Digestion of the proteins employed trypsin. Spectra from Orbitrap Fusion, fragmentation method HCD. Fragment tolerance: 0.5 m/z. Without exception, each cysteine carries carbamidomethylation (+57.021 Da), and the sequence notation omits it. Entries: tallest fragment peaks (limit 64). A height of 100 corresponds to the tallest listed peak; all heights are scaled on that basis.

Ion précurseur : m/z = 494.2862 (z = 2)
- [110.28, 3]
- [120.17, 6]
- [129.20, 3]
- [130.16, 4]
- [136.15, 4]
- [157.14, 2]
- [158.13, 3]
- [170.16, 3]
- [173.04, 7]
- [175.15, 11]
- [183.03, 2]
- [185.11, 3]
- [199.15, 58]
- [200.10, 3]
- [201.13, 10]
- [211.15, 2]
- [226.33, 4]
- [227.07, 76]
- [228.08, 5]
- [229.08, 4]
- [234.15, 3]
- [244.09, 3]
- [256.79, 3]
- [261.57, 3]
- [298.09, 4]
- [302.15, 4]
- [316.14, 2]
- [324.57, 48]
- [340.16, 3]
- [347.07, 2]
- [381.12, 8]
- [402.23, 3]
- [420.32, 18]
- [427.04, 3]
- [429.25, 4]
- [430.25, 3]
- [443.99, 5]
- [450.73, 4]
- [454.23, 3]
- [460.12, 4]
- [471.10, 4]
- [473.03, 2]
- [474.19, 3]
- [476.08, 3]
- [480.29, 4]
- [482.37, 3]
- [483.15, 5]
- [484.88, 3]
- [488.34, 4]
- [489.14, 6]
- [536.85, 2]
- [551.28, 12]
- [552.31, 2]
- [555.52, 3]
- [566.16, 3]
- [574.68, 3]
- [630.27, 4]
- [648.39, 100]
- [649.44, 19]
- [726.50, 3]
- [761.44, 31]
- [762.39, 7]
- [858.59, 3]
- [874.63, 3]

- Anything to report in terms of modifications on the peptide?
  No modifications to list.

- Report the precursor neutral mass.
  Multiplying (m/z − 1.00728) by 2 gives a neutral mass of 986.558 Da.

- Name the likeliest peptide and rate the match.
  ILLPMSSAR (firm, 99%)

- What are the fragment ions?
  157.14	y1-H2O
158.13	y1-NH3
175.15	y1
199.15	a2
227.07	b2
324.57	y6(2+)
381.12	y7(2+)
402.23	y4-H2O
420.32	y4
551.28	y5
552.31	y5+i
630.27	y6-H2O
648.39	y6
649.44	y6+i
761.44	y7
762.39	y7+i

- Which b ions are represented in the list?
  b2.

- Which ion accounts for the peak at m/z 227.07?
  m/z 227.07 is due to b2, that is, the first 2 residues (IL), charge 1+.